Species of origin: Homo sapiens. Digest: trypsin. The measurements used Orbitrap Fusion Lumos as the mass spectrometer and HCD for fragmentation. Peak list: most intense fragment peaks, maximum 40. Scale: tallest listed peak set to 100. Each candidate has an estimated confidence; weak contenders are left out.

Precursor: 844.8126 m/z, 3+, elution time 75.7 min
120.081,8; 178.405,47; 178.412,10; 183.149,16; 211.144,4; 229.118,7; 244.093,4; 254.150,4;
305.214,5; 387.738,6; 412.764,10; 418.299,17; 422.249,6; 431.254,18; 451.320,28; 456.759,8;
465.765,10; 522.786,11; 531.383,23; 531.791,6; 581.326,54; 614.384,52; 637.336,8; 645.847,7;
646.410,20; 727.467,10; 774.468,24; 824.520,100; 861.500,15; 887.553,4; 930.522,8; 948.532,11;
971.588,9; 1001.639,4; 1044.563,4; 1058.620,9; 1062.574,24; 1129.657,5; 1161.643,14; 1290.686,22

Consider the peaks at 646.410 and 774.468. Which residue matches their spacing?
The gap equals 128.058 and corresponds to glutamine (Q), which has a residue mass of 128.059.

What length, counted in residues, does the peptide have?
It has 17 residues.

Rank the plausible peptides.
(+304.21)-IIDQSSNVEIASFPIYK(+304.21)
Confidence in the match: 0.99

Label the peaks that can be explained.
y1 451.320 | y2 614.384 | y3 727.467 | y4 824.520 | y4(2+) 412.764 | y5 971.588 | y6 1058.620 | y7 1129.657 | b1 418.299 | b2 531.383 | b3 646.410 | b4 774.468 | b5 861.500 | b6 948.532 | b7 1062.574 | b8 1161.643 | b9 1290.686 | b6-H2O 930.522 | b7-H2O 1044.563 | int PI-CO 183.149 | int PI 211.144 | int ID 229.118 | int DQ 244.093 | imm F 120.081 | cleaved tag 305.214

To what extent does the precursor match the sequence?
Since the calculated m/z is 844.8117, the error works out to +1.1 ppm.

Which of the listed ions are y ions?
y1, y2, y3, y4, y5, y6 and y7.

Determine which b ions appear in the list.
b1, b2, b3, b4, b5, b6, b7, b8 and b9.